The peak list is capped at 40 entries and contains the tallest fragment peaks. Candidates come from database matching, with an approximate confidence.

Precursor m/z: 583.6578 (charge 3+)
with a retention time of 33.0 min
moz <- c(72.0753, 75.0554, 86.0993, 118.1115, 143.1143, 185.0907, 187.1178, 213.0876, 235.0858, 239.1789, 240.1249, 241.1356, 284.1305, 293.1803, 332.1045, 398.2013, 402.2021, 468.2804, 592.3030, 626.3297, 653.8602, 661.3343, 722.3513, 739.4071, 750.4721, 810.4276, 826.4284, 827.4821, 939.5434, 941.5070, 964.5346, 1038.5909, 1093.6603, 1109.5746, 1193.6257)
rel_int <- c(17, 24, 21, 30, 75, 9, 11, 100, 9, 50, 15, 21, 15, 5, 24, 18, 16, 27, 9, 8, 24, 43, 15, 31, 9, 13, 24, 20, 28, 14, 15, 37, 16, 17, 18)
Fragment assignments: 398.2013 = y3 | 626.3297 = y5 | 739.4071 = y6 | 826.4284 = y7 | 939.5434 = y8 | 1038.5909 = y9 | 661.3343 = y12 2+ | 810.4276 = b9 | 722.3513 = y6-NH3 | 143.1143 = a2 | 86.0993 = Imm-L/I
Shortlist:
1) GIGSIPDAVLSLLDNHK, probability 0.90
PTMs: none
Calculated mass: 1747.9468 Da
Precursor mass error: +2.7 ppm
Source protein: Uncharacterized protein LOC409180 isoform X1 (LOC409180, A0A7M7IMH5)
Location: 260-276
Species: Apis mellifera
Specificity: one end was not made by the enzyme
Residues whose order the peaks leave open: G1-I5, P6-A8, L13-D14, N15-K17

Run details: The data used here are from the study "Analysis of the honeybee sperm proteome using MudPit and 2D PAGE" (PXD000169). Organism: Apis mellifera. Experimental condition: material: sperm; time: adult male, 2-3 weeks after emergence; method: MudPIT, strong cation exchange then C18, Agilent QTOF. Digested with trypsin.